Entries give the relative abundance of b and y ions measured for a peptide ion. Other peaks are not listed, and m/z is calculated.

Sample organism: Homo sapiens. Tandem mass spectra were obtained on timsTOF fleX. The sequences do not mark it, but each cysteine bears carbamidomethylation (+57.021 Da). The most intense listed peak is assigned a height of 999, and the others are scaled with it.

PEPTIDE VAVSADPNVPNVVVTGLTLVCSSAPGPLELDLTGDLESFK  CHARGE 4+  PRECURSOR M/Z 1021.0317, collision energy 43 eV
mass=510.256, height=603 <y(4)+>
mass=619.319, height=109 <y(11)++>
mass=795.388, height=99 <y(7)+>
mass=817.420, height=999 <y(15)++>
mass=853.441, height=227 <b(9)+>
mass=865.946, height=405 <y(16)++>
mass=896.436, height=485 <y(8)+>
mass=901.465, height=524 <y(17)++>
mass=944.981, height=752 <y(18)++>
mass=988.497, height=603 <y(19)++>
mass=1009.520, height=653 <y(9)+>
mass=1064.537, height=376 <b(11)+>
mass=1068.512, height=227 <y(20)++>
mass=1118.046, height=613 <y(21)++>
mass=1124.547, height=326 <y(10)+>
mass=1163.605, height=99 <b(12)+>
mass=1237.631, height=109 <y(11)+>
mass=1361.742, height=316 <b(14)+>

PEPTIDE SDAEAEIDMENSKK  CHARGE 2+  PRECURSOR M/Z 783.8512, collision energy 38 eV
mass=716.310, height=222 <b(7)+>
mass=851.393, height=174 <y(7)+>
mass=962.377, height=428 <b(9)+>
mass=964.477, height=380 <y(8)+>
mass=1093.519, height=999 <y(9)+>
mass=1164.557, height=444 <y(10)+>
mass=1205.463, height=840 <b(11)+>

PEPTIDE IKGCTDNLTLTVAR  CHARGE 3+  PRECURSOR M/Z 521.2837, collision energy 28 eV
mass=560.286, height=999 <b(5)+>
mass=887.531, height=267 <y(8)+>
mass=902.440, height=273 <b(8)+>
mass=1003.488, height=331 <b(9)+>
mass=1217.620, height=134 <b(11)+>

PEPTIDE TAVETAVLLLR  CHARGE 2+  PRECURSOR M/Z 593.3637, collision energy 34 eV
mass=401.203, height=200 <b(4)+>
mass=785.440, height=88 <b(8)+>
mass=898.524, height=82 <b(9)+>
mass=914.567, height=999 <y(8)+>
mass=1013.635, height=940 <y(9)+>
mass=1084.672, height=111 <y(10)+>

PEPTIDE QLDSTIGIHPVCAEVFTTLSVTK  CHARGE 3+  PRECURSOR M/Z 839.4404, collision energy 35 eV
mass=896.509, height=328 <y(8)+>
mass=901.479, height=168 <y(16)++>
mass=929.990, height=538 <y(17)++>
mass=934.964, height=203 <b(17)++>
mass=965.505, height=140 <b(9)+>
mass=985.488, height=335 <b(18)++>
mass=986.532, height=831 <y(18)++>
mass=995.577, height=189 <y(9)+>
mass=1037.056, height=182 <y(19)++>
mass=1080.572, height=314 <y(20)++>
mass=1124.620, height=314 <y(10)+>
mass=1135.080, height=210 <b(21)++>
mass=1138.086, height=999 <y(21)++>
mass=1195.657, height=349 <y(11)+>

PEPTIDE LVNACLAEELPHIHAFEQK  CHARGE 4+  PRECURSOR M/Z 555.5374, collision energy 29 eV
mass=622.320, height=386 <y(5)+>
mass=742.392, height=666 <b(7)+>
mass=831.436, height=893 <y(14)++>
mass=872.462, height=506 <y(7)+>
mass=911.451, height=999 <y(15)++>
mass=1009.521, height=453 <y(8)+>
mass=1106.574, height=133 <y(9)+>

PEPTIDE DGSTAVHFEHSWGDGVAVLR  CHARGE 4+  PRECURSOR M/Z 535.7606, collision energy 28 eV
mass=668.300, height=340 <b(7)+>
mass=786.447, height=213 <y(8)+>
mass=890.450, height=680 <y(16)++>
mass=940.974, height=638 <y(17)++>
mass=944.411, height=999 <b(9)+>
mass=972.526, height=659 <y(9)+>
mass=1059.558, height=744 <y(10)+>

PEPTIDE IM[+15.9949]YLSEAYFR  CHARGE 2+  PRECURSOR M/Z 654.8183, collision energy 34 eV
mass=685.330, height=82 <y(5)+>
mass=772.362, height=82 <y(6)+>
mass=885.446, height=365 <y(7)+>
mass=1048.510, height=999 <y(8)+>
mass=1195.545, height=403 <y(9)+>

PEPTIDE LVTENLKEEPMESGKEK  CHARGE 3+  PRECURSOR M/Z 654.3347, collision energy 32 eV
mass=874.922, height=614 <y(15)++>
mass=905.440, height=599 <y(8)+>
mass=924.456, height=999 <y(16)++>
mass=927.515, height=671 <b(8)+>
mass=1163.525, height=157 <y(10)+>

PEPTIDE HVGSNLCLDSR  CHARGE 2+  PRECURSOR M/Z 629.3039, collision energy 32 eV
mass=877.420, height=206 <y(7)+>
mass=964.452, height=158 <y(8)+>
mass=996.457, height=327 <b(9)+>
mass=1021.473, height=999 <y(9)+>
mass=1120.542, height=206 <y(10)+>

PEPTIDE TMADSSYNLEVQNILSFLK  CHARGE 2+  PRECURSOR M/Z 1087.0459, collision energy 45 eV
mass=720.465, height=151 <y(6)+>
mass=834.508, height=208 <y(7)+>
mass=870.330, height=224 <b(8)+>
mass=962.567, height=999 <y(8)+>
mass=983.414, height=983 <b(9)+>
mass=1061.635, height=359 <y(9)+>
mass=1112.456, height=57 <b(10)+>
mass=1190.678, height=140 <y(10)+>
mass=1211.525, height=166 <b(11)+>